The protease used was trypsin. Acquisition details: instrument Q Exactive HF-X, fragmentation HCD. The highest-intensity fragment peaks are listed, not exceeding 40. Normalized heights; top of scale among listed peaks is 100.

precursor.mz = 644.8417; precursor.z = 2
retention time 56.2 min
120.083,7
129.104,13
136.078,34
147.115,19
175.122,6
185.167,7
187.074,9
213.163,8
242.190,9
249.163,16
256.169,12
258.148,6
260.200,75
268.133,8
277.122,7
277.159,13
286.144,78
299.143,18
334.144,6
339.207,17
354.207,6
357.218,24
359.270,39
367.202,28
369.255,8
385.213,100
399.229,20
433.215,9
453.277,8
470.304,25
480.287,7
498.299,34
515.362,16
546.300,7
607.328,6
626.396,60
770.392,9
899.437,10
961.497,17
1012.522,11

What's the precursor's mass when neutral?
Multiplying (m/z − 1.00728) by 2 gives a neutral mass of 1287.669 Da.

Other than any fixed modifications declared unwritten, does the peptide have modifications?
No, none.

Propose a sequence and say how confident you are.
  YLIEYGFLDR | very strong

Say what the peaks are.
y1 175.122
y5 607.328
y6 770.392
y7 899.437
y8 1012.522
b2 277.159
a2 249.163
internal-GFLD 433.215
Imm-F 120.083
Imm-Y 136.078